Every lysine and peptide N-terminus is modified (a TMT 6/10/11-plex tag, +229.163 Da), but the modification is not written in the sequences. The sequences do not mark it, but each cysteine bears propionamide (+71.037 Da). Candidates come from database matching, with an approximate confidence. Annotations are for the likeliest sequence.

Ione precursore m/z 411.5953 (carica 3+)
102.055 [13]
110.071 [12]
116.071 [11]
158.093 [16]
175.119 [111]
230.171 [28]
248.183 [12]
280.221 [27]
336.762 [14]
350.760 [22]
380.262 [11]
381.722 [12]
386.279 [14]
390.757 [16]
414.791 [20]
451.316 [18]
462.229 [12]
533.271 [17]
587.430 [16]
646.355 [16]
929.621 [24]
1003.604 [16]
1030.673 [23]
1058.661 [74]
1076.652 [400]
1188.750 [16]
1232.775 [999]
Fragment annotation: y1 +R (175.119), y4 +GTE (462.229), y5 +A (533.271), y6 +L (646.355), b1 +K (587.430), b2++ +L (350.760), b3++ +A (386.279), b4++ +G (414.791), b5 +T (929.621), b6 +E (1058.661), y1-NH3 (158.093), a6 (1030.673), prec (1232.775), imm. E (102.055), tag ion (230.171)
Match: KLAGTER
P(correct): 99%
Modifications: only the fixed ones
Molecular formula: C48[13C]8H99N13[15N]2O15
Calculated mass: 1231.7654 Da
Error: -1.1 ppm
Intensity explained: 71%
From protein: Spectrin beta chain (Sptbn2, Q68FG2)
Organism: Mus musculus
Order taken from the database: none

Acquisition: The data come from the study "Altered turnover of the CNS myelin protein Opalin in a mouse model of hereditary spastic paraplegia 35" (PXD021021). The sample derives from Mus musculus. Sample details: material: brain myelin; mixed conditions: wild type and FA2H knockout at 6, 13 and 17 months. Enzymatic digestion was performed using trypsin. Spectra were acquired on LTQ Orbitrap Velos. The peak lists were processed by MaxQuant, which moves fragments of known charge to their 1+ m/z.